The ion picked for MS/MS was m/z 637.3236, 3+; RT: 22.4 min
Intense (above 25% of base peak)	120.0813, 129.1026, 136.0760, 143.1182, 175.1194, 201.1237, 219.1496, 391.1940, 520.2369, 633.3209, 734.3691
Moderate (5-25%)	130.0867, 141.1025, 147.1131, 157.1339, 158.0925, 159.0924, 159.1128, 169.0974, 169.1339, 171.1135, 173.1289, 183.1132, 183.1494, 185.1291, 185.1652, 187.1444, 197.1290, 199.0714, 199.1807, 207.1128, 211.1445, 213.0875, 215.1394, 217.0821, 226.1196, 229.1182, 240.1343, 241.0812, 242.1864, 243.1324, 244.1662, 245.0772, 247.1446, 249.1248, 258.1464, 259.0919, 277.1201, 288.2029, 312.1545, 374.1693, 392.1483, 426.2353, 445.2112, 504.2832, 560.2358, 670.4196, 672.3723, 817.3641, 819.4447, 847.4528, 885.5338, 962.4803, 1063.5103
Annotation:
- imm(F), 120.0813
- internal PA-CO, 141.1025
- y1-NH3, 158.0925
- internal PA, 169.0974
- y1, 175.1194
- internal IT-CO, 187.1444
- internal IT-H2O, 197.1290
- internal ES-H2O, 199.0714
- internal DI-CO, 201.1237
- internal IT, 215.1394
- internal ES, 217.0821
- a2, 219.1496
- internal DI, 229.1182
- internal KE-H2O, 240.1343
- internal LE, 243.1324
- internal ED, 245.0772
- b2, 247.1446
- internal FE-CO, 249.1248
- internal KE, 258.1464
- internal FE, 277.1201
- y3-NH3, 374.1693
- y3, 391.1940
- internal FED, 392.1483
- internal KEPA, 426.2353
- internal EPAF, 445.2112
- b4, 504.2832
- y4, 520.2369
- internal PAFED, 560.2358
- y5, 633.3209
- b6, 672.3723
- y6, 734.3691
- b7, 819.4447
- y7, 847.4528
- y8, 962.4803
- b9, 1063.5103
Candidate peptides:
- FVKEPAFEDITLESER	high
Modifications: none | Formula: C86H132N20O29 | Precursor error: +1.1 ppm | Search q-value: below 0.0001 | Observed mass: 1908.949 Da | Residues the ladder does not order: F1-V2, K3-E4, P5-A6, S14-E15

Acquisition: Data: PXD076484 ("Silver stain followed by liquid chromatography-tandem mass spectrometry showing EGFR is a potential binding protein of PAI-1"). The biological source of the sample is Homo sapiens. Sample details: strain: Panc-1; material: pancreatic ductal adenocarcinoma cells; treatment: pull-down with bait Flag-PAI-1; extract: anti-Flag immunoprecipitate. Peptides were generated by digestion with trypsin. Fragmentation by HCD; spectra measured on Q Exactive Plus.